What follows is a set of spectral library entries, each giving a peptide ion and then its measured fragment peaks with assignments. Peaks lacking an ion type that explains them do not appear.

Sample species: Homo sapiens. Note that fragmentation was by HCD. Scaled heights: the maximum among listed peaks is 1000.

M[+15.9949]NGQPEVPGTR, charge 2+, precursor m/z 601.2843
175.120, 22 (y1) | 198.087, 25 (b2-CH4SO) | 227.102, 23 (int(PE)) | 245.058, 33 (b2-NH3) | 255.109, 34 (b3-CH4SO) | 262.085, 207 (b2) | 301.093, 15 (b3-H2O) | 302.083, 30 (b3-NH3) | 319.107, 191 (b3) | 378.205, 71 (y7 2+) |
413.213, 37 (y4-NH3) | 419.167, 22 (a4) | 430.139, 59 (b4-NH3) | 430.240, 414 (y4) | 433.229, 33 (y8-H2O 2+) | 447.166, 134 (b4) | 529.309, 91 (y5) | 592.773, 16 (prec-NH3 2+) | 658.355, 26 (y6) | 755.403, 1000 (y7) |
866.443, 28 (y8-NH3) | 883.464, 63 (y8) | 923.452, 23 (y9-NH3) | 940.483, 161 (y9) | 1054.534, 35 (y10)
P(correct): 99%

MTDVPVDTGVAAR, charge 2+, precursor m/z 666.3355
169.134, 32 (int(VP-CO)) | 175.119, 24 (y1) | 197.128, 21 (int(VP)) | 205.101, 55 (a2) | 215.085, 30 (b2-H2O) | 217.082, 18 (int(TD)) | 228.135, 47 (int(GVA)) | 233.096, 93 (b2) | 312.157, 17 (int(DVP)) | 316.152, 29 (int(TDV)) |
317.193, 13 (y3) | 330.113, 131 (b3-H2O) | 348.123, 409 (b3) | 419.196, 160 (a4) | 434.238, 11 (y9-H2O 2+) | 443.244, 95 (y9 2+) | 447.191, 46 (b4) | 473.284, 24 (y5) | 492.778, 16 (y10 2+) | 574.332, 119 (y6) |
689.358, 86 (y7) | 788.428, 47 (y8) | 867.466, 15 (y9-H2O) | 885.480, 1000 (y9) | 984.549, 32 (y10) | 1099.575, 71 (y11) | 1200.622, 18 (y12)
P(correct): 99%

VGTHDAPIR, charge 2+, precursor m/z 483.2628
110.072, 390 (immonium H) | 112.088, 21 (immonium R-NH3) | 129.103, 52 (a2) | 157.098, 60 (b2) | 158.093, 28 (y1-NH3) | 175.119, 318 (y1) | 221.104, 41 (int(TH-H2O)) | 239.113, 41 (int(TH)) | 253.093, 154 (int(HD)) | 354.139, 41 (int(THD)) |
354.694, 1000 (y6 2+) | 368.227, 63 (y3-NH3) | 385.256, 228 (y3) | 396.210, 52 (b8 2+) | 405.216, 205 (y7 2+) | 424.721, 148 (y8-H2O 2+) | 433.727, 544 (y8 2+) | 456.294, 873 (y4) | 474.258, 169 (prec-H2O 2+) | 554.292, 59 (y5-NH3) |
571.320, 793 (y5) | 708.379, 264 (y6) | 809.427, 55 (y7) | 866.444, 165 (y8)
P(correct): 99%